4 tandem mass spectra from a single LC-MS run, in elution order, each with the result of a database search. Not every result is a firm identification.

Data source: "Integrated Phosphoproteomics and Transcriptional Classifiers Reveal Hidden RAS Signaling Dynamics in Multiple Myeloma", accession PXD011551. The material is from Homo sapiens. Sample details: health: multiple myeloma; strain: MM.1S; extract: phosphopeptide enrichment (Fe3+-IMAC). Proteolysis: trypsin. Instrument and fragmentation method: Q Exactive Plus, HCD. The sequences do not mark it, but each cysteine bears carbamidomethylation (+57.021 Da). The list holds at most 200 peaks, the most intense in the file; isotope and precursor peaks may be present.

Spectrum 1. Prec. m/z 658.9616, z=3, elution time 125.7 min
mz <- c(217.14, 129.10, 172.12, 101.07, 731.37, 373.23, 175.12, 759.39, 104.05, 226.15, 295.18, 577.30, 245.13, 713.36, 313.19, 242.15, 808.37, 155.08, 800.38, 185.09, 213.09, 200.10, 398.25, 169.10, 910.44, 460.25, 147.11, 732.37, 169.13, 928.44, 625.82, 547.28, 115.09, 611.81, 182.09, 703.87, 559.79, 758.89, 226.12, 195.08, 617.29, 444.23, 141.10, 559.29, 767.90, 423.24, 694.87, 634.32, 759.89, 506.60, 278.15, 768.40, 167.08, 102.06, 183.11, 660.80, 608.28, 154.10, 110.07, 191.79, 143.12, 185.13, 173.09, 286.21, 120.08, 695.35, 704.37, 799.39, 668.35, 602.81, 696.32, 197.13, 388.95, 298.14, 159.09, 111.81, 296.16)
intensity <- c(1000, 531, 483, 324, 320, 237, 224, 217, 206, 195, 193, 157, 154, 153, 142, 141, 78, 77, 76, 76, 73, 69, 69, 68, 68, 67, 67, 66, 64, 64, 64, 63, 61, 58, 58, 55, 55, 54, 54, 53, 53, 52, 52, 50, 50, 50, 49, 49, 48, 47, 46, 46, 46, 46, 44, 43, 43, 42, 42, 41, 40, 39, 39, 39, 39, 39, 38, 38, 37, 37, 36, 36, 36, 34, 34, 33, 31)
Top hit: MLQAIS(+79.97)PKQS(+79.97)PSSSPTR (confidence 0.99)
Precursor mass error: -2.7 ppm | Protein match: Choline-phosphate cytidylyltransferase A (PCYT1A, P49585)
Assignments:
y1 175.12
y4 460.25
y5 547.28
y6 634.32
y7 731.37
b2 245.13
b4 444.23
y6-17 617.29
y7-18 713.36
y8-98 800.38
y9-98 928.44
y11-98^2 577.30
y12-98^2 660.80
a2 217.14
LQA internal 313.19
imm(Q) 101.07
imm(M) 104.05
y7 13C 732.37

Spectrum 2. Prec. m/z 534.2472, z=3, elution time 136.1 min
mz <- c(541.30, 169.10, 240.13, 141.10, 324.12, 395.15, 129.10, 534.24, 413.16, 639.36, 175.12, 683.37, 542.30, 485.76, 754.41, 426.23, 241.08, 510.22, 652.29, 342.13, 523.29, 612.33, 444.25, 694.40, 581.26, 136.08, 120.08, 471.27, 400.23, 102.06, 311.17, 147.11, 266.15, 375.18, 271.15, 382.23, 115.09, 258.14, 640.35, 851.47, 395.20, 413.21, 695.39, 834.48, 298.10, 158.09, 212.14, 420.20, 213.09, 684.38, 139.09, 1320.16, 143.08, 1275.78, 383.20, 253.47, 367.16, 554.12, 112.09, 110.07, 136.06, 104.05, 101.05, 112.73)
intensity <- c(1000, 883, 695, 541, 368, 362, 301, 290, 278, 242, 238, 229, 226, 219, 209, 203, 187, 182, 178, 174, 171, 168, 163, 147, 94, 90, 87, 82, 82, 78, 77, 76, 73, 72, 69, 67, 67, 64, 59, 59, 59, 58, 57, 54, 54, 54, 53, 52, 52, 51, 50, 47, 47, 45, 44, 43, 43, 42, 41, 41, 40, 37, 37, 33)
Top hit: (+42.01)-S(+79.97)ETAPAAPAAAPPAEK (confidence 0.75); else (+42.01)-SET(+79.97)APAAPAAAPPAEK (confidence 0.20)
Positional isomers that this scan does not fully resolve.
Protein match: Histone H1.2 (H1-2, P16403)
Assignments for the first candidate:
y1 147.11
y4 444.25
y5 541.30
y5^2 271.15
y6 612.33
y7 683.37
y8 754.41
y9 851.47
y9^2 426.23
y1-18 129.10
y2-18 258.14
y5-18 523.29
b2-98 241.08
b3-98 342.13
b5-98 510.22
b6-98 581.26
b7-98 652.29
precursor^3 534.24
APA internal 240.13
APP internal 266.15
APAA internal 311.17
imm(E) 102.06
y5 13C 542.30

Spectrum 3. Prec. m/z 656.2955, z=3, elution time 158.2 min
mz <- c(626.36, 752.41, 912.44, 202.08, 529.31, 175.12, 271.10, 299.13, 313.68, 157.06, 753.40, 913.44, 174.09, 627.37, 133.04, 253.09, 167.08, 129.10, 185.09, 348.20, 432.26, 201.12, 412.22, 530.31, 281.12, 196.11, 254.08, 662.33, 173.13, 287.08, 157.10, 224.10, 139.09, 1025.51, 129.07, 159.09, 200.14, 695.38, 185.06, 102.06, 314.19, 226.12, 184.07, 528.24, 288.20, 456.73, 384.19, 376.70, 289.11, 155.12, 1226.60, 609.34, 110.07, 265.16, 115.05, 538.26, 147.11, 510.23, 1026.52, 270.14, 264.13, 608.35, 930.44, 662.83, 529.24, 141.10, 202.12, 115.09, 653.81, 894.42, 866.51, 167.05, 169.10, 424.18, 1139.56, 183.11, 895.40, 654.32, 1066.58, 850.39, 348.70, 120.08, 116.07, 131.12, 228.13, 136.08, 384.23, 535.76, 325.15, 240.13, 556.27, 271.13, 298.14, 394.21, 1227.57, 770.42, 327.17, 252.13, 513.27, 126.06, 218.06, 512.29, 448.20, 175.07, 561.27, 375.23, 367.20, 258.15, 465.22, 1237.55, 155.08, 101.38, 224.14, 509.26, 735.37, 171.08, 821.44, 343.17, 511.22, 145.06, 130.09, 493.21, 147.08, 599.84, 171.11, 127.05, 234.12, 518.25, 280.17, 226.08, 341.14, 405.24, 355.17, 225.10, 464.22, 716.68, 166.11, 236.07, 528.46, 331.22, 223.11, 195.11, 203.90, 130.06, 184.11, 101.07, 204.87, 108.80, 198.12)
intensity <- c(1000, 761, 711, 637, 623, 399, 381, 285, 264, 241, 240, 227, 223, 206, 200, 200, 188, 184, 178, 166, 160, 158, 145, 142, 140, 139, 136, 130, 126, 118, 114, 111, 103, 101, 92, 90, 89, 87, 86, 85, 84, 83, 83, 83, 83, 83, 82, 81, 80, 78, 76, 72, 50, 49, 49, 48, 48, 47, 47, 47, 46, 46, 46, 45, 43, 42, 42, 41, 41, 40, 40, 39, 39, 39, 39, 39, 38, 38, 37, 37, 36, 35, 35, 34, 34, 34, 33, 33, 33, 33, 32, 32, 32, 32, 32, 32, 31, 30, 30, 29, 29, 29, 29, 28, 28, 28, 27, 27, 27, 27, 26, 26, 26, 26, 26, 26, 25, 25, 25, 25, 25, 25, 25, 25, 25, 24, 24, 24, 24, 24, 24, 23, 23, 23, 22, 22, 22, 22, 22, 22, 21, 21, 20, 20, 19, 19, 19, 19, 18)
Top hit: NSSLGSPSNLCGS(+79.97)PPGSIR (confidence 0.99)
Precursor mass error: +1.6 ppm | Protein match: RING finger protein unkempt homolog (UNK, Q9C0B0)
Assignments:
y1 175.12
y2 288.20
y3 375.23
y4 432.26
y5 529.31
y5^2 265.16
y6 626.36
y6^2 313.68
y8 850.39
b2 202.08
b3 289.11
y6-18 608.35
y7-98 695.38
y7-98^2 348.20
y8-98 752.41
y8-98^2 376.70
y9-98 912.44
y9-98^2 456.73
y10-98 1025.51
y10-98^2 513.27
y11-98 1139.56
y12-98 1226.60
y13-98^2 662.33
b2-18 184.07
b2-17 185.06
b3-18 271.10
b4-18 384.19
b6-18 528.24
a2 174.09
GS-18 internal 127.05
GS internal 145.06
SS-28 internal 147.08
PG internal 155.08
SS-18 internal 157.06
SP-28 internal 157.10
SP-18 internal 167.08
LG internal 171.11
SL-28 internal 173.13
SS internal 175.07
SL-18 internal 183.11
SP internal 185.09
PP internal 195.11
NL-28 internal 200.14
SL internal 201.12
CG internal 218.06
NL internal 228.13
SLG-18 internal 240.13
PPG internal 252.13
SLG internal 258.15
PSN-18 internal 281.12
PSN internal 299.13
PSNL internal 412.22
imm(C(cam)) 133.04
y6^2 13C 314.19
y7-98^2 13C 348.70
y5 13C 530.31
y6 13C 627.37
y13-98^2 13C 662.83
y8-98 13C 753.40
y9-98 13C 913.44
y10-98 13C 1026.52

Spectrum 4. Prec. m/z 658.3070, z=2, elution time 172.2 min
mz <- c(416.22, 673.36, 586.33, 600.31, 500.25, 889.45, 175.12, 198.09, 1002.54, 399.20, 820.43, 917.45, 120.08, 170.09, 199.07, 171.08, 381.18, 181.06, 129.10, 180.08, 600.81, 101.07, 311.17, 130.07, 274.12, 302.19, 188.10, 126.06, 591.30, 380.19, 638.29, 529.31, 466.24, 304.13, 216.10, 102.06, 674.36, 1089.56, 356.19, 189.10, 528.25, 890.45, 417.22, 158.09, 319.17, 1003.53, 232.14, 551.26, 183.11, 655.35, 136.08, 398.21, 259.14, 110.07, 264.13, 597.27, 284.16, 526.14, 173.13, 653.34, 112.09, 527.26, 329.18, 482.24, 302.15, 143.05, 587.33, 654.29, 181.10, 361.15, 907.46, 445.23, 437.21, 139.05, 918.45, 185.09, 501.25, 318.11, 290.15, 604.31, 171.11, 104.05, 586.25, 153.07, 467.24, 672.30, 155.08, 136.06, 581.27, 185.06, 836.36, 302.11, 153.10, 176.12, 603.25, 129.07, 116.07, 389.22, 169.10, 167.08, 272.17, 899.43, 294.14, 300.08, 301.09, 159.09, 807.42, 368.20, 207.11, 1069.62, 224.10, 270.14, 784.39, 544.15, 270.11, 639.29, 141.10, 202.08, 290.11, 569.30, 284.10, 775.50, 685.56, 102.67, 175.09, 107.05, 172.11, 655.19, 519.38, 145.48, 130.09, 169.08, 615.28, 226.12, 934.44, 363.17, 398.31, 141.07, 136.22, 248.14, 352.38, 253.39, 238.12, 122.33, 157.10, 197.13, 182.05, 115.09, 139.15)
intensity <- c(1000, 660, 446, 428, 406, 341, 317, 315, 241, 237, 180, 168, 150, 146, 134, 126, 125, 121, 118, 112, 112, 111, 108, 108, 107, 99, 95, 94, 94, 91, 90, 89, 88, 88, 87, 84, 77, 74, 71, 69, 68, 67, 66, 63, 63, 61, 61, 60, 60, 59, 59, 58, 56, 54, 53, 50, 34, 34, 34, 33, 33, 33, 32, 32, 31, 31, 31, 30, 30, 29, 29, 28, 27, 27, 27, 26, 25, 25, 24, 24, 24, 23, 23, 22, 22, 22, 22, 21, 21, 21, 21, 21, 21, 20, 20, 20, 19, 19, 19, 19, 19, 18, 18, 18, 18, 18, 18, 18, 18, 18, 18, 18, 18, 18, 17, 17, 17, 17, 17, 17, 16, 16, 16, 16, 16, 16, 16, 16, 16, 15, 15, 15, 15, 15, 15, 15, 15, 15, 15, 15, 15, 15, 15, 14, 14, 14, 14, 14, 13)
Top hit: QSIS(+79.97)FSGLPSGR (confidence 0.99)
Precursor mass error: +1.9 ppm | Protein match: mRNA decay activator protein ZFP36 (ZFP36, P26651)
Assignments:
y1 175.12
y2 232.14
y3 319.17
y4 416.22
y5 529.31
y6 586.33
y7 673.36
y8 820.43
b2 216.10
b3 329.18
y1-17 158.09
y3-17 302.15
y4-17 399.20
y6-17 569.30
y7-18 655.35
y9-98 889.45
y9-98^2 445.23
y10-98 1002.54
b2-18 198.09
b2-17 199.07
b3-18 311.17
a1 101.07
a2 188.10
PS-28 internal 157.10
PS-18 internal 167.08
GL internal 171.11
PS internal 185.09
imm(R-17) 112.09
imm(F) 120.08
y1 13C 176.12
y6 13C 587.33
y7 13C 674.36
y9-98 13C 890.45